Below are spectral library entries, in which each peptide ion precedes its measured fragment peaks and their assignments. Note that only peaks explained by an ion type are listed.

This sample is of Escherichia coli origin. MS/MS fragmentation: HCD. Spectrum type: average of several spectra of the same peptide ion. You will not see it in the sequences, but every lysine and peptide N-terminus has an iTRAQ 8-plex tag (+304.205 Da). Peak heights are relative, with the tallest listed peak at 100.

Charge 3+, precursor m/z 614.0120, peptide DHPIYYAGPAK
747.4639=16 "y5"; 676.4295=28 "y4"; 619.4088=20 "y3"; 557.2971=100 "b2"; 529.3011=27 "a2"; 522.3535=25 "y2"; 465.7524=31 "b5 2+"; 451.3161=42 "y1"
420.2375=62 "b1"; 384.2205=52 "b4 2+"; 327.6786=22 "b3 2+"; 310.2070=14 "y3 2+"; 305.2095=14 "cleaved tag"; 279.1519=39 "b2 2+"; 211.1445=18 "int(PI)"; 183.1497=48 "int(PI-CO)"
155.0819=10 "int(GP)"; 136.0760=36 "imm. Y"; 127.0870=14 "int(GP-CO)"; 110.0718=43 "imm. H"
Match probability: 0.99

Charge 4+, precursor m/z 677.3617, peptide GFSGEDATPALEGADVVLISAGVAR
1227.7100=14 "y13"; 1069.5140=36 "b8"; 1051.4987=19 "b8-H2O"; 968.4653=38 "b7"; 897.4268=59 "b6"; 885.5570=25 "y9"; 786.4883=52 "y8"; 782.3971=25 "b5"
673.4028=65 "y7"; 653.3553=15 "b4"; 596.3346=18 "b3"; 560.3185=100 "y6"; 509.3029=28 "b2"; 473.2862=37 "y5"; 411.2262=21 "int(PALE)"; 402.2478=40 "y4"
373.1373=12 "int(GEDA)"; 362.2320=23 "b1"; 305.2107=14 "cleaved tag"; 282.1828=20 "int(PAL)"; 187.0725=17 "int(GE)"; 175.1201=34 "y1"; 169.0980=57 "int(PA)"; 159.0775=11 "int(SA)"
141.1031=29 "int(PA-CO)"; 102.0558=18 "imm. E"
Match probability: 0.99

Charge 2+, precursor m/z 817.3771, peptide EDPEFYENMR
1200.5010=11 "y9"; 1068.4563=10 "y8-NH3"; 922.4473=8 "b5"; 859.3792=17 "y6"; 775.3772=11 "b4"; 712.3113=8 "y5"; 549.2825=100 "b2"; 434.2540=51 "b1"
420.2029=21 "y3"; 406.2581=7 "a1"; 403.1773=10 "y3-NH3"; 374.1727=12 "int(PEF)"; 306.1606=9 "y2"; 305.2102=9 "cleaved tag"; 289.1334=7 "y2-NH3"; 227.1035=19 "int(PE)"
199.1085=7 "int(PE-CO)"; 175.1198=43 "y1"; 158.0932=10 "y1-NH3"; 136.0762=25 "imm. Y"
Match probability: 0.99